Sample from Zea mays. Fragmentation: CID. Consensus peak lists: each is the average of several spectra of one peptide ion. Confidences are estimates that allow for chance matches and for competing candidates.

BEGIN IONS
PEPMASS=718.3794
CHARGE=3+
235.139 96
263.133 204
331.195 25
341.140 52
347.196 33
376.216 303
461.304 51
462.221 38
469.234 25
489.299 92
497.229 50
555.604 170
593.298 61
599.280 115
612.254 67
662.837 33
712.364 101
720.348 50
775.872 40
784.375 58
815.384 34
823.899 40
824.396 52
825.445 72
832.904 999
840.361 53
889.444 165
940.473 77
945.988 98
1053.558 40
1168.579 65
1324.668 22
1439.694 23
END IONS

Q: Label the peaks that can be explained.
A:
y3 347.196
y4 462.221
y5 599.280
y6 712.364
y7 825.445
y8 940.473
y9 1053.558
y10 1168.579
y12 1324.668
y12^2+ 662.837
y13 1439.694
y13^2+ 720.348
y14^2+ 784.375
y15^2+ 832.904
y16^2+ 889.444
y16^3+ 593.298
y17^2+ 945.988
b2 263.133
b3 376.216
b4 489.299
y14-NH3^2+ 775.872
y15-H2O^2+ 823.899
y15-NH3^2+ 824.396
a2 235.139
a4 461.304
internal PQD 341.140
internal PQDGV 497.229
internal PQDGVD 612.254

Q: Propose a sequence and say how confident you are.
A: {"YVLLPQDGVDIDILHDATR": "99%"}